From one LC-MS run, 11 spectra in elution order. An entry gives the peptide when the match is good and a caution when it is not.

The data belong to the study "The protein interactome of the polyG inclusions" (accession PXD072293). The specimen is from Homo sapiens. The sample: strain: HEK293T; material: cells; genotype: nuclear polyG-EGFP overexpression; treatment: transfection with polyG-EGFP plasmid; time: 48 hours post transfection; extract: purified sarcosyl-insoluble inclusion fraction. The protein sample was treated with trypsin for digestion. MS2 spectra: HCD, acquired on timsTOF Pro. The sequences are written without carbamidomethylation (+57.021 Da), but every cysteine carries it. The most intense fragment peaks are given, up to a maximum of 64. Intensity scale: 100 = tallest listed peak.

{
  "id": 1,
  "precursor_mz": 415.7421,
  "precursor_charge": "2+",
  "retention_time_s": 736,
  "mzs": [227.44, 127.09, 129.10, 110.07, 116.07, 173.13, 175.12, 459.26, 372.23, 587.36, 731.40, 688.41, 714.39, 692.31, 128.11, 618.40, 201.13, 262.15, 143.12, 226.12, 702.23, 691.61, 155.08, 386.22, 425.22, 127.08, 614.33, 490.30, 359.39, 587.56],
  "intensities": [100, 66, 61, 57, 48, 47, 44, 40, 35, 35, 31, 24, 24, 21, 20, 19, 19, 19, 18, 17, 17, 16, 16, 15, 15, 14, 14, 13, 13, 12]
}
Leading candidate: VTK[Carbamyl]SPQK
Certainty: 0.85
Peak assignments: y1-H2O 129.10 | a2 173.13 | b4 459.26 | b3 372.23 | y6 731.40 | y6-NH3 714.39 | b2 201.13

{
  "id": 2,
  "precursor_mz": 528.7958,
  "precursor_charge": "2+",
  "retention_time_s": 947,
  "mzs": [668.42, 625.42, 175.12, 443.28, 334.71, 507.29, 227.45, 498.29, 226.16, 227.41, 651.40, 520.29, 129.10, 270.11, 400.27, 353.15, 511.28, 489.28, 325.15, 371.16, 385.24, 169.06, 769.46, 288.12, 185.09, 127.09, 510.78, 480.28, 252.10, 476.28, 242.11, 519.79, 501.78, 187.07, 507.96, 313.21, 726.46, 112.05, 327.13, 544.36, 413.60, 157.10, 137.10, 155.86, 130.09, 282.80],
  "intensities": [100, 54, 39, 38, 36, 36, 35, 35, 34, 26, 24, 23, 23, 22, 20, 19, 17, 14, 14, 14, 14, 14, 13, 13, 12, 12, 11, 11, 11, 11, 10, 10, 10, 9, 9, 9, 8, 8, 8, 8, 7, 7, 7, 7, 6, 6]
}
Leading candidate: EGTTPKPK[Carbamyl]R
Certainty: 0.60
Other contenders: EGTTPK[Carbamyl]PKR (0.25)
Peak assignments for the leading candidate: y5 668.42 | y1 175.12 | y3 443.28 | y5²⁺ 334.71 | internal PK 226.16 | y5-NH3 651.40 | precursor-NH3²⁺ 520.29 | b3-H2O 270.11 | b4-H2O 371.16 | y6²⁺ 385.24 | b2-H2O 169.06 | y6 769.46 | b3 288.12 | precursor-H2O²⁺ 519.79 | b2 187.07

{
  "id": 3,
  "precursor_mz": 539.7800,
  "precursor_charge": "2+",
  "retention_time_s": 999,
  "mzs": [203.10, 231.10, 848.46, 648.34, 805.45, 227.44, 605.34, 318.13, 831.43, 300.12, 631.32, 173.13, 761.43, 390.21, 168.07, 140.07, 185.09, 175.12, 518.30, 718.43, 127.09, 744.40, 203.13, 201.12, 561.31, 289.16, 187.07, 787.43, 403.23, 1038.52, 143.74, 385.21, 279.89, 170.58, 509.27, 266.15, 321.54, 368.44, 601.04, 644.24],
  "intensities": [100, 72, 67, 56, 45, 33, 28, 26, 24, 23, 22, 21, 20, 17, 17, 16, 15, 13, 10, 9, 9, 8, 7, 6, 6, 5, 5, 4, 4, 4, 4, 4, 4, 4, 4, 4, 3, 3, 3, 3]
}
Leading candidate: TESISK[Carbamyl]TNR
Certainty: 0.90
Peak assignments: a2 203.10 | b2 231.10 | y7 848.46 | y5 648.34 | b3 318.13 | y7-NH3 831.43 | b3-H2O 300.12 | y5-NH3 631.32 | internal SI-CO 173.13 | y6 761.43 | y3 390.21 | y1 175.12 | y6-NH3 744.40 | internal SI 201.12 | y4 561.31 | y2 289.16

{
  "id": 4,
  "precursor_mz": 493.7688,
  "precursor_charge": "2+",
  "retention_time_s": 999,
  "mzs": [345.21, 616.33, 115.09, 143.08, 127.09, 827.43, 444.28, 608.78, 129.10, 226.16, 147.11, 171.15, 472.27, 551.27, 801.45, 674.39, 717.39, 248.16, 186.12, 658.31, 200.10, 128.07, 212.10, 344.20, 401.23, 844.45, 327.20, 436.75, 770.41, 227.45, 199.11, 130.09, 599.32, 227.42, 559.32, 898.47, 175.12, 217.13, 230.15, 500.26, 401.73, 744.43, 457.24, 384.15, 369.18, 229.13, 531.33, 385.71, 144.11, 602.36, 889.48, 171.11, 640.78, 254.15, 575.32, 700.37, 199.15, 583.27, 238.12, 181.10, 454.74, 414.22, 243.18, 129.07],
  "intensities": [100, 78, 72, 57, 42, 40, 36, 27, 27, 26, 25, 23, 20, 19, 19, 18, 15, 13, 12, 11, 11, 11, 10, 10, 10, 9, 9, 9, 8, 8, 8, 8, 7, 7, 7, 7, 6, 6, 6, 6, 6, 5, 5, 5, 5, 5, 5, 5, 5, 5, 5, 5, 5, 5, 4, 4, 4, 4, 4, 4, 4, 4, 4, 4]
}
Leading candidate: AAGK[Carbamyl]GDVPTK
Certainty: 0.90
Peak assignments: y3 345.21 | y6 616.33 | a2 115.09 | b2 143.08 | y8-NH3 827.43 | y4 444.28 | y1-H2O 129.10 | y1 147.11 | y2 248.16 | b3 200.10 | y8 844.45 | y3-H2O 327.20 | y7-NH3 770.41 | internal PT 199.11 | y1-NH3 130.09 | y9-NH3 898.47 | y2-H2O 230.15 | internal GK[Carbamyl] 229.13 | y7-NH3²⁺ 385.71 | internal PT-CO 171.11 | internal PT-H2O 181.10 | y8-NH3²⁺ 414.22 | internal AG 129.07

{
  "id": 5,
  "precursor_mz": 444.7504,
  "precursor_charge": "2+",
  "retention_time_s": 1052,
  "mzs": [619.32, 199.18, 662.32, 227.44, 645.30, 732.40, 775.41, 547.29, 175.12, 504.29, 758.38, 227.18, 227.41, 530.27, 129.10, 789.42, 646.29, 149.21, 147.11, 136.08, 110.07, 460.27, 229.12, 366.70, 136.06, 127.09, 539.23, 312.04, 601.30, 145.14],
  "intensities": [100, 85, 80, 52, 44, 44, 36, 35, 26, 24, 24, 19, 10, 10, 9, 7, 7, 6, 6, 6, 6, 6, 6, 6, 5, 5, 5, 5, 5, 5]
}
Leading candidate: ILDSNK[Carbamyl]R
Certainty: 0.90
Peak assignments: a2 199.18 | y5 662.32 | y5-NH3 645.30 | y6 775.41 | y4 547.29 | y1 175.12 | y6-NH3 758.38 | b2 227.18 | y4-NH3 530.27 | y3 460.27 | internal LD 229.12

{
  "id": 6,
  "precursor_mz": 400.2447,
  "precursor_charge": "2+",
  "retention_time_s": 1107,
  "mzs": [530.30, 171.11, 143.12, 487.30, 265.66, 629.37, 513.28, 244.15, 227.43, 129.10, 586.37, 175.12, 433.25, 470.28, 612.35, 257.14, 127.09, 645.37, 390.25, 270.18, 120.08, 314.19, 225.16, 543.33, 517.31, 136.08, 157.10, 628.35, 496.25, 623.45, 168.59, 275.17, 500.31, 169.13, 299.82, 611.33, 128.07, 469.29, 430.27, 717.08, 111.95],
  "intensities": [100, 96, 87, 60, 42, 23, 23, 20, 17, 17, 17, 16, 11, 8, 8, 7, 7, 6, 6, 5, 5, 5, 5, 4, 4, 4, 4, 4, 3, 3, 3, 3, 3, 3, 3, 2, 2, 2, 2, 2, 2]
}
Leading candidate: AVVPSK[Carbamyl]R
Certainty: 0.90
Peak assignments: y4 530.30 | b2 171.11 | a2 143.12 | y4²⁺ 265.66 | y5 629.37 | y4-NH3 513.28 | y1 175.12 | y3 433.25 | y5-NH3 612.35 | y4-NH3²⁺ 257.14 | b3 270.18

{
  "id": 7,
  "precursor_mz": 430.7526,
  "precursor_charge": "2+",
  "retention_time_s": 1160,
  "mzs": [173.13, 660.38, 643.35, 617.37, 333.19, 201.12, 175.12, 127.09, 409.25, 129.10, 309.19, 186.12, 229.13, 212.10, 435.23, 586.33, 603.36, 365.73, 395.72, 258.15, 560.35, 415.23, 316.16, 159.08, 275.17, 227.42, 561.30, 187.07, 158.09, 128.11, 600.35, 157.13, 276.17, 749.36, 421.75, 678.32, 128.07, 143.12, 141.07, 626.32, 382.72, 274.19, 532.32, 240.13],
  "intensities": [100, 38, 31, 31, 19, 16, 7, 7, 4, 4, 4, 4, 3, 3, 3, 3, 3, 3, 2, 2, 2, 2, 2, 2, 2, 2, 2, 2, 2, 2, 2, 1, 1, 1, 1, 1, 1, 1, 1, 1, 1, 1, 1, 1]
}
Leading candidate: SLGK[Carbamyl]VGTR
Certainty: 0.90
Peak assignments: a2 173.13 | y6 660.38 | y6-NH3 643.35 | y3 333.19 | b2 201.12 | y1 175.12 | internal GK[Carbamyl] 229.13 | y5-NH3 586.33 | y5 603.36 | b3 258.15 | y4-NH3 415.23 | y3-NH3 316.16 | internal GT 159.08 | y1-NH3 158.09 | y2 276.17 | precursor-H2O²⁺ 421.75 | internal GT-H2O 141.07 | b3-H2O 240.13

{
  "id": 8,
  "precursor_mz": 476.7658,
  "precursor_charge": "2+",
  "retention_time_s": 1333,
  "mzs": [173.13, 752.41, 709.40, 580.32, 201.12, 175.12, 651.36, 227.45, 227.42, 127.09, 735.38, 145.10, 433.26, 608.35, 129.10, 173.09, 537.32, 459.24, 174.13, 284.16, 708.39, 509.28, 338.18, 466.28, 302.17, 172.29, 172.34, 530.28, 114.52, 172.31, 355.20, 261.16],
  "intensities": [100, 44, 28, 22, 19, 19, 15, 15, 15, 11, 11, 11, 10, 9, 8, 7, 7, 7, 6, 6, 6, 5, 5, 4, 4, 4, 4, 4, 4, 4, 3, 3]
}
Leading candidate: SITAAK[Carbamyl]YR
Certainty: 0.90
Peak assignments: a2 173.13 | y6 752.41 | y4 580.32 | b2 201.12 | y1 175.12 | y5 651.36 | y6-NH3 735.38 | internal TA-CO 145.10 | internal TA 173.09 | b3-H2O 284.16 | y3 509.28 | y2 338.18 | b3 302.17

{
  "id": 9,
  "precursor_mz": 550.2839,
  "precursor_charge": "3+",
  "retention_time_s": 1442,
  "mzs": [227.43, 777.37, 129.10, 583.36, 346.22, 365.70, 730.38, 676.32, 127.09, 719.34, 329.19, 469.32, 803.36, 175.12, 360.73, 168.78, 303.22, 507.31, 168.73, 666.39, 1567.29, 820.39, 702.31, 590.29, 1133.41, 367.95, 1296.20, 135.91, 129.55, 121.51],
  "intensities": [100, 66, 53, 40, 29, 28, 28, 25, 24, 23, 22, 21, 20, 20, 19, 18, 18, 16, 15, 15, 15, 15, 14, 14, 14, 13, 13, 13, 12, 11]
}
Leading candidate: KGVAINM[Oxidation]VTEEDK[Carbamyl]R
Certainty: 0.90
Peak assignments: b6 583.36 | y2 346.22 | b7²⁺ 365.70 | y5 719.34 | y2-NH3 329.19 | b5 469.32 | y6-NH3 803.36 | y1 175.12 | y6 820.39 | y5-NH3 702.31 | y4 590.29

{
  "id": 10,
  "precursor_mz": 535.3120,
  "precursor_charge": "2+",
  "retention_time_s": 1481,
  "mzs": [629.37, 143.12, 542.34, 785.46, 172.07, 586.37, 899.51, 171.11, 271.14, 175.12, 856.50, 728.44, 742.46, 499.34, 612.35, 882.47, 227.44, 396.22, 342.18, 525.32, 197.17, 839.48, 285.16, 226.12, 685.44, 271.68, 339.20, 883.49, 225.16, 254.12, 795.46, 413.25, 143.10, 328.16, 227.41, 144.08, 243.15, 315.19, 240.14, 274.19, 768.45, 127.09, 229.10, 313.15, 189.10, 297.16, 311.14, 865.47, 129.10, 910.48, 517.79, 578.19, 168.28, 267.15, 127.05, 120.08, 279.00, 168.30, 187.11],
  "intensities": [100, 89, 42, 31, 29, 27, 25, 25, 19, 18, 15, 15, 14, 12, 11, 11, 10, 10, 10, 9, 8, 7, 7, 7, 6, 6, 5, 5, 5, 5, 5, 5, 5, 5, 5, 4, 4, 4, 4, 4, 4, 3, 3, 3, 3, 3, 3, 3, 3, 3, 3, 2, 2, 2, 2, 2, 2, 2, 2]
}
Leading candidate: GINGVSPK[Carbamyl]VR
Certainty: 0.90
Peak assignments: y5 629.37 | a2 143.12 | y4 542.34 | y7 785.46 | internal NG 172.07 | y8 899.51 | b2 171.11 | internal NGV 271.14 | y1 175.12 | y6 728.44 | y5-NH3 612.35 | y8-NH3 882.47 | b4 342.18 | y4-NH3 525.32 | b3 285.16 | internal NG-CO 144.08 | y5²⁺ 315.19 | y2 274.19 | b3-H2O 267.15 | internal VS 187.11

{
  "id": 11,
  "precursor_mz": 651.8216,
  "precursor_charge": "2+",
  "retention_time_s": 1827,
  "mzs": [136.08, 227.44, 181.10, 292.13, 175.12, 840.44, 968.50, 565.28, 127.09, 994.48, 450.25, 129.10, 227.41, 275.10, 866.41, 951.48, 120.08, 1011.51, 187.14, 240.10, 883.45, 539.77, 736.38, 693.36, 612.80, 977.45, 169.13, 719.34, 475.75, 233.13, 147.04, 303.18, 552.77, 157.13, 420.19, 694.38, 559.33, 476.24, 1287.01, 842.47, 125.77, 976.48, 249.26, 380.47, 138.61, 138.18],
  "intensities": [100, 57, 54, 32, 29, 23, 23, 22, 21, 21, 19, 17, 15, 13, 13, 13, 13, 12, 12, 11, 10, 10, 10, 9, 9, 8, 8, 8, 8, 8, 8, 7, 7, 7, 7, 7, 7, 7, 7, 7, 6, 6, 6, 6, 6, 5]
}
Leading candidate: YQQFK[Carbamyl]DFQR
Certainty: 0.90
Peak assignments: imm. Y 136.08 | b2 292.13 | y1 175.12 | y4 565.28 | y7-NH3 994.48 | y3 450.25 | b2-NH3 275.10 | imm. F 120.08 | y7 1011.51 | y6 883.45 | y5 736.38 | y5-NH3 719.34 | y2 303.18